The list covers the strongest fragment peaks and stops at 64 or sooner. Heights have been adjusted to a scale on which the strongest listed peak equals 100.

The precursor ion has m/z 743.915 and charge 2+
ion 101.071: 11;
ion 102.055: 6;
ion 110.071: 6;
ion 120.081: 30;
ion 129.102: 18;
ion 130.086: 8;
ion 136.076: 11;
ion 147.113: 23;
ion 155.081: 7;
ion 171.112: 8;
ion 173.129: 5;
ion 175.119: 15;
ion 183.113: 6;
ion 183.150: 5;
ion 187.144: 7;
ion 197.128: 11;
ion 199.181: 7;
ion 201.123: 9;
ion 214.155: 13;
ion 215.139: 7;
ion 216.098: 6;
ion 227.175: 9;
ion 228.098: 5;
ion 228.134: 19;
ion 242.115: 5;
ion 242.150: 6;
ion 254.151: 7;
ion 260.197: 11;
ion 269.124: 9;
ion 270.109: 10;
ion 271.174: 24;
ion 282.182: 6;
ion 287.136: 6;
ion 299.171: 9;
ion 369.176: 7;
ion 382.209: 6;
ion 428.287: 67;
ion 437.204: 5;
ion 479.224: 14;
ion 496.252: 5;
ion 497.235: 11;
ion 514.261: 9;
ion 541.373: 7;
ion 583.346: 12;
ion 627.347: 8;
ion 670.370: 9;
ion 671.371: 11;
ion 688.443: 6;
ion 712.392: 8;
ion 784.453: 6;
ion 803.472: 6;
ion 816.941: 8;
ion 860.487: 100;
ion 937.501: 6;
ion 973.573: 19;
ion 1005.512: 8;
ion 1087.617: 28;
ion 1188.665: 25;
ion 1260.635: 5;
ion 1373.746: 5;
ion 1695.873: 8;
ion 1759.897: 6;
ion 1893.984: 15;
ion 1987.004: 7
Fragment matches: 147.113 [y1]; 260.197 [y2]; 428.287 [y4]; 541.373 [y5]; 688.443 [y6]; 803.472 [y7]; 860.487 [y8]; 973.573 [y9]; 1087.617 [y10]; 1188.665 [y11]; 1373.746 [y14]; 171.112 [b2]; 228.134 [b3]; 299.171 [b4]; 514.261 [b6]; 627.347 [b7]; 129.102 [y1-H2O]; 130.086 [y1-NH3]; 382.209 [b5-H2O]; 496.252 [b6-H2O]; 497.235 [b6-NH3]; 271.174 [a4]; 216.098 [int(TN)]; 269.124 [int(ATN-H2O)]; 282.182 [int(LPA)]; 287.136 [int(ATN)]; 120.081 [imm(F)]
Top candidate: IGGATNIGDFLPALK
Conf.: 99%
Modifications: none
Formula: C68H111N17O20
Share of listed intensity explained: 61%
Residues whose order the peaks leave open: P12-A13

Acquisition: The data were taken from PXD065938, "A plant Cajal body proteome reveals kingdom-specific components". The sample was taken from Nicotiana benthamiana. Conditions of this sample: material: leaf nuclear fractions and isolated Cajal bodies; extract: fluorescence-activated sorted nuclei and particles, crosslink reversed; method: label-free, Orbitrap Exploris 480, top20 HCD; pooled peak list. The sample was digested using trypsin. Fragments with a clear isotope pattern were recalculated as singly charged ions.